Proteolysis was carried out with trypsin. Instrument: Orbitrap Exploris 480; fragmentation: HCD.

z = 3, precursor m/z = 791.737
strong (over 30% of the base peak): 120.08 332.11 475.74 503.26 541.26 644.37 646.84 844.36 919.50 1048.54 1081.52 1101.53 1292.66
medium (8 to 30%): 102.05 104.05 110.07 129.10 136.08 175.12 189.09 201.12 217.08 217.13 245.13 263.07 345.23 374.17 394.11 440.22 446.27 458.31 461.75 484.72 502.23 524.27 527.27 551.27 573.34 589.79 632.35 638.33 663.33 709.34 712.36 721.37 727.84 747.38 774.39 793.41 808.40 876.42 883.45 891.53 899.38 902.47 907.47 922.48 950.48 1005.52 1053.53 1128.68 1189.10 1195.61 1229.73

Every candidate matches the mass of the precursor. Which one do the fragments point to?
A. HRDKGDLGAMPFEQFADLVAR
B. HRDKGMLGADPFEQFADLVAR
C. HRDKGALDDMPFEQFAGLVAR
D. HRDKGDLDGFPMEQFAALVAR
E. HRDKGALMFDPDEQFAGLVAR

Chosen: A (HRDKGDLGAMPFEQFADLVAR). Matched ions (b and y): 19 for A, 15 for B, 3 for C, 4 for D and 3 for E.

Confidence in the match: high
Assignments:
y_1 175.12
y_3 345.23
y_4 458.31
y_5 573.34
y_6 644.37
y_8 919.50
y_9 1048.54
y_10 1195.61
y_11 1292.66
y_11++ 646.84
y_12++ 712.36
b_6 709.34
b_9 950.48
b_9++ 475.74
b_10 1081.52
b_10++ 541.26
b_11++ 589.79
b_12++ 663.33
b_13++ 727.84
y_8-NH3 902.47
y_11-NH3++ 638.33
a_9 922.48
a_10 1053.53
PF-CO internal 217.13
PF internal 245.13
PFE internal 374.17
PFEQ internal 502.23
Imm-E 102.05
Imm-M 104.05
Imm-H 110.07
Imm-F 120.08